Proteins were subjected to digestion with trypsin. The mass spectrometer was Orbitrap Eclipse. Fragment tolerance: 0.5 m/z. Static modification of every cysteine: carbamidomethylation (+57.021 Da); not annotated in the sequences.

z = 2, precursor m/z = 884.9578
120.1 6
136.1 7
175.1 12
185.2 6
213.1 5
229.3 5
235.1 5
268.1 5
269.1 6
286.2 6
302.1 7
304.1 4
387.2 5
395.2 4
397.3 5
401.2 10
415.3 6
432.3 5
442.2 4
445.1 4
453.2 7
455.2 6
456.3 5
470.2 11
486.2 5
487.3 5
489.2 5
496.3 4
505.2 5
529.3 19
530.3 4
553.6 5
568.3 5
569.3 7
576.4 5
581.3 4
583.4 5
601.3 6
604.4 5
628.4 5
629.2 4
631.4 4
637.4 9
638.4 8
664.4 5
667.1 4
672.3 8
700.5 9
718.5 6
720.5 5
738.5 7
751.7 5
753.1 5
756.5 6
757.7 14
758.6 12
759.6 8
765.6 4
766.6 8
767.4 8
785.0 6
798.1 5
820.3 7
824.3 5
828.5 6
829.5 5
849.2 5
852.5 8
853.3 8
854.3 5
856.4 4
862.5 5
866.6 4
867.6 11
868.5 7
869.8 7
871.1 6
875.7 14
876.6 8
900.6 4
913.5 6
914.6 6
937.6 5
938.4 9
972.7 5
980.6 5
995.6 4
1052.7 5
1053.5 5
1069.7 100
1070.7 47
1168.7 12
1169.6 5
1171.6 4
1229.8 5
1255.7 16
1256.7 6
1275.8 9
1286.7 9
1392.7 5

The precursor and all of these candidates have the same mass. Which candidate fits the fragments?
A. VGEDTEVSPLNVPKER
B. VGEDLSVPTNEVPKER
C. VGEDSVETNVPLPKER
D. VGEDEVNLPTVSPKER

Pick B, VGEDLSVPTNEVPKER.

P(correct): 99%
Interpreted peaks: 175.1 (y(1)), 268.1 (b(3)-H2O), 304.1 (y(2)), 401.2 (b(4)), 415.3 (y(3)-NH3), 432.3 (y(3)), 496.3 (b(5)-H2O), 529.3 (y(4)), 530.3 (y(4) isotope), 583.4 (b(6)-H2O), 601.3 (b(6)), 672.3 (a(7)), 700.5 (b(7)), 757.7 (y(6)), 875.7 (precursor-H2O++), 972.7 (y(8)), 995.6 (b(10)-NH3), 1052.7 (y(9)-NH3), 1069.7 (y(9)), 1070.7 (y(9) isotope), 1168.7 (y(10)), 1169.6 (y(10) isotope), 1255.7 (y(11)), 1256.7 (y(11) isotope)